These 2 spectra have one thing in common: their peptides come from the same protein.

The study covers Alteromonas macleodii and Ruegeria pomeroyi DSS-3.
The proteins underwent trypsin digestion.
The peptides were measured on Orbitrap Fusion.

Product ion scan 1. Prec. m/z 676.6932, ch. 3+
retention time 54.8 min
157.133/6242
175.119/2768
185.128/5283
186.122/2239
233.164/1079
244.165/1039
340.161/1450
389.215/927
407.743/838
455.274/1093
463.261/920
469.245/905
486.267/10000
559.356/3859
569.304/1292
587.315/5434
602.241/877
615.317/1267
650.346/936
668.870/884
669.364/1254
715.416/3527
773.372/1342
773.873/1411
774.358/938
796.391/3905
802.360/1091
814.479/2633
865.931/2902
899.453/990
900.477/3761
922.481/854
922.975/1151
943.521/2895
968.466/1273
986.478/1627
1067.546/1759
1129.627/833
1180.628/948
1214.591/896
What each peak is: 157.133 a2, 185.128 b2, 186.122 GK internal, 233.164 b5-H2O++, 340.161 PGGQ internal, 389.215 y4, 407.743 y8++, 463.261 y9-H2O++, 469.245 y5-NH3, 486.267 y5, 569.304 y6-H2O, 587.315 y6, 615.317 y18+++, 715.416 y7, 773.372 y15++, 773.873 y15++ iso1, 814.479 y8, 865.931 y17++, 899.453 b9, 922.481 y18++, 922.975 y18++ iso1, 943.521 y9, 968.466 b10-H2O, 986.478 b10, 1067.546 b11-H2O, 1129.627 y11, 1214.591 b12
Candidates, best first: {"ALIGKDEGDSVEVKTPGGQK": 0.99}

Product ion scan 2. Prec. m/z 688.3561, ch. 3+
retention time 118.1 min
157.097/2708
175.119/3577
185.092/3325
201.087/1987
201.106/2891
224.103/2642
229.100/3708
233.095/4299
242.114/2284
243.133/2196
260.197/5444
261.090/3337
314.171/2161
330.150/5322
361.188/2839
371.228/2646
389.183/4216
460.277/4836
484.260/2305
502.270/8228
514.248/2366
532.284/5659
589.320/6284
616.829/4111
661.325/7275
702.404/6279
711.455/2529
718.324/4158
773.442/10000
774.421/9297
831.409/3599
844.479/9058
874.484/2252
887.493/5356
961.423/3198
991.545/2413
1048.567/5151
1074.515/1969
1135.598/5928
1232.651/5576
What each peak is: 157.097 PS-CO internal, 185.092 PS internal, 201.087 EA internal, 201.106 PM-CO internal, 224.103 PSG-H2O internal, 229.100 PM internal, 233.095 a2, 242.114 PSG internal, 243.133 LE internal, 260.197 y2, 261.090 b2, 314.171 ALE internal, 330.150 PMT internal, 361.188 a3, 371.228 y3-H2O, 389.183 b3, 460.277 y4, 484.260 b4-H2O, 502.270 b4, 589.320 y5, 616.829 y12++, 702.404 y6, 773.442 y7, 831.409 b7, 844.479 y8, 991.545 y9, 1048.567 y10, 1135.598 y11, 1232.651 y12
Candidates, best first: {"MEKIPMTPSGFAALEAELK": 0.99}

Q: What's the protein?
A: Transcription elongation factor GreA (greA, Q5LXA4, Ruegeria pomeroyi).

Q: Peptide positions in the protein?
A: MEKIPMTPSGFAALEAELK (1-19), ALIGKDEGDSVEVKTPGGQK (127-146).

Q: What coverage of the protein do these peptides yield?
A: Together they cover 39 out of 156 residues (25%).